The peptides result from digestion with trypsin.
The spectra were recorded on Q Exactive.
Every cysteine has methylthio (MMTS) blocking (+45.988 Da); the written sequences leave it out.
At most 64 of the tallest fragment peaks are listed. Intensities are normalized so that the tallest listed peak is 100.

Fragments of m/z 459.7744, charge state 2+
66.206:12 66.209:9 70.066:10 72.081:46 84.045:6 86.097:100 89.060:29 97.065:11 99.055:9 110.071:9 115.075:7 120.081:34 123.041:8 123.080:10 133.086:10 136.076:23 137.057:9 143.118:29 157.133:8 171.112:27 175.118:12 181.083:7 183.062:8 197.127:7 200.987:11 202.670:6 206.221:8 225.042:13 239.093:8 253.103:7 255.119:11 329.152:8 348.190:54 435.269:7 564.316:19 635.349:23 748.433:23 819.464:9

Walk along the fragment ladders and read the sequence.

The precursor m/z of 459.7744 at charge 2+ translates to a neutral mass of 917.534 Da.

y series (read from the C-terminus; start 19.018, water plus a proton):
y1 175.118: +156.100 = R
y3 435.269: +260.151 = a gap consistent with F + L/I
y4 564.316: +129.047 = E
y5 635.349: +71.033 = A
y6 748.433: +113.084 = L/I
y7 819.464: +71.031 = A
Difference between MH+ and the last y ion: 99.08 = V

The steps fix VALAE[260.151]R, where a mass stands for residues that they leave open. Leu and Ile weigh the same, so both are written L.

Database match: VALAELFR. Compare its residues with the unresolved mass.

LF weighs 260.152, for the gap of 260.151.
Calculated mass 917.533 Da; observed 917.534 Da.

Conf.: 0.99
Explained peaks: 72.081 (immonium V); 84.045 (immonium E-18); 86.097 (immonium L/I); 120.081 (immonium F); 143.118 (a2); 171.112 (b2); 175.118 (y1); 435.269 (y3); 564.316 (y4); 635.349 (y5); 748.433 (y6); 819.464 (y7)